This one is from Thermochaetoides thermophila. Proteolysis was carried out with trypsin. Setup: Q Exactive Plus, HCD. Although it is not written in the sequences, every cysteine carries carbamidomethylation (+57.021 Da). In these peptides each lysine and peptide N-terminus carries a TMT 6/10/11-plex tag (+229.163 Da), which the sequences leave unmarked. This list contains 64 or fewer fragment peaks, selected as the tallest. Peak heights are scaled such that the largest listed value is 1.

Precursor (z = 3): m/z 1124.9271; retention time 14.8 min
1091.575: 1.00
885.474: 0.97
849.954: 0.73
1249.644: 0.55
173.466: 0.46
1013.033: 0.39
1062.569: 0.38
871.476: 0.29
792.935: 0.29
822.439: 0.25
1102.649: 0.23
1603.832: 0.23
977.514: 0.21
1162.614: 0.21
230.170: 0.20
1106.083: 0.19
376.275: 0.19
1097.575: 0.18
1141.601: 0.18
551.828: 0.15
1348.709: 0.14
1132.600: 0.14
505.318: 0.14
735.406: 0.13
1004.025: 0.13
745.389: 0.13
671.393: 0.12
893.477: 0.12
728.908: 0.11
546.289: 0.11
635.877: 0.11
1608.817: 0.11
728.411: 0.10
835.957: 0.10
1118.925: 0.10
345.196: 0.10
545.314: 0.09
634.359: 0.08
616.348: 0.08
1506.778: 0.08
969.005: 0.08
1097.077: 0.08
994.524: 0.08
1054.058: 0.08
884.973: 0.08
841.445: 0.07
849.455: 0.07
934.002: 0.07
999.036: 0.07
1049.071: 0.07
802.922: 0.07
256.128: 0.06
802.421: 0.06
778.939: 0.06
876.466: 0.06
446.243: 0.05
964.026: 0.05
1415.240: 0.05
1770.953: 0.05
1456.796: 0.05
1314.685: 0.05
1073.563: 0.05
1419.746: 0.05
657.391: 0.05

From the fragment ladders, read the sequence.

A precursor at m/z 1124.9271 with charge 3+ means a neutral mass of 3371.759 Da.

y ladder as read from the C-terminus, with water plus a proton (19.018) as the base:
y1 376.275: +357.257 = K(+229.16)
y2 505.318: +129.043 = E
y3 634.359: +129.041 = E
y4 735.406: +101.047 = T
y5 822.439: +87.033 = S
y6 893.477: +71.038 = A
y7 994.524: +101.047 = T
y8 1091.575: +97.051 = P
y9 1162.614: +71.039 = A
y10 1249.644: +87.030 = S
y11 1348.709: +99.065 = V
y12 1419.746: +71.037 = A
y13 1506.778: +87.032 = S
y14 1603.832: +97.054 = P
The last y ion falls 1768.93 short of MH+, which corresponds to an open gap

b series read N-terminus first; origin at a proton (1.007):
b1 345.196: +344.189 = D with the terminal +229.16
b2 446.243: +101.047 = T
b3 545.314: +99.071 = V
b4 616.348: +71.034 = A
b5 745.389: +129.041 = E
b6 1102.649: +357.260 = K(+229.16)

Joining the ladders at b 1102.649 and y 1603.832: 667.29 = an open gap

Result: DTVAEK[667.29 Da]PSAVSAPTASTEEK, incomplete where a mass is shown.

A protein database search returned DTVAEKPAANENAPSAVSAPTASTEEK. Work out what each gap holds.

667.29: PAANENA, 667.293 by calculation
Total: 3371.766 Da calculated, 3371.759 Da from the precursor.

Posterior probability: 99%
Assignments:
intact tag	230.17
internal APS	256.13
b1	345.20
y1	376.28
b2	446.24
y2	505.32
b3	545.31
y8^2	546.29
b6^2	551.83
b4	616.35
y3	634.36
b8^2	635.88
b9^2	671.39
b10^2	728.41
b10^2 isotope	728.91
y4	735.41
b5	745.39
b11^2	792.94
y14^2	802.42
y14^2 isotope	802.92
y5	822.44
b12-17^2	841.45
b12^2	849.95
b13^2	885.47
y6	893.48
b14^2	934.00
b15-17^2	969.01
b15^2	977.51
y7	994.52
b16-18^2	1004.03
b16^2	1013.03
b17-17^2	1054.06
b17^2	1062.57
y8-18	1073.56
y8	1091.58
b18-18^2	1097.08
b18-17^2	1097.58
b6	1102.65
b18^2	1106.08
precursor-18^3	1118.93
b19-18^2	1132.60
b19^2	1141.60
y9	1162.61
y10	1249.64
y22^2	1314.69
y11	1348.71
y12	1419.75
y13	1506.78
y14	1603.83